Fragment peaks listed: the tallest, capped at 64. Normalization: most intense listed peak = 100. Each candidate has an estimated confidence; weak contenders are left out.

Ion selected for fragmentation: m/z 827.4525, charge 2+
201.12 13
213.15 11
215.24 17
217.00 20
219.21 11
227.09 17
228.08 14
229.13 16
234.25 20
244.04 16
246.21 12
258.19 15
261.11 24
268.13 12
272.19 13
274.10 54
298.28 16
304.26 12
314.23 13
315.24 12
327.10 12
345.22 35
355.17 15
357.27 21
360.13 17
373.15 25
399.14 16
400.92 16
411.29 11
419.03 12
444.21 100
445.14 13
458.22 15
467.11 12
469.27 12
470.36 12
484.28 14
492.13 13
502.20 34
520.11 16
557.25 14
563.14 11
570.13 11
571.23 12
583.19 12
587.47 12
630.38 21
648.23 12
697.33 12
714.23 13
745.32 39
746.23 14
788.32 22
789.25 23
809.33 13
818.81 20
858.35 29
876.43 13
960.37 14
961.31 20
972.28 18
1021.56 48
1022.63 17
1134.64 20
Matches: {"TDGVFIYIGMLPLSK": "99%"}
Calculated mass: 1652.8848 Da
Explained intensity: 44%
Bonds covered: 10 of 14
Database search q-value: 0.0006
Protein: Thioredoxin reductase (trxB, P80880)
Interpreted peaks:
- y(2), 234.25
- y(4), 444.21
- y(5), 557.25
- y(7), 745.32
- y(8), 858.35
- y(9), 1021.56
- y(10), 1134.64
- b(2), 217.00
- b(3), 274.10
- b(4), 373.15
- b(5), 520.11
- b(4)-H2O, 355.17
- b(5)-H2O, 502.20
- a(4), 345.22
- a(5), 492.13
- y(4) isotope, 445.14
- y(7) isotope, 746.23
- y(9) isotope, 1022.63

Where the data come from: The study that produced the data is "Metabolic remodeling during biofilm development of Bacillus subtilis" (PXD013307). Sample source (organism): Bacillus subtilis subsp. subtilis NCIB 3610 = ATCC 6051 = DSM 10. Sample conditions: strain: NCIB 3610; material: pellicle biofilm cells; time: 28 h. The sample was digested using trypsin. Peptides were fragmented with HCD. MS2 resolution: low (0.5 m/z tolerance).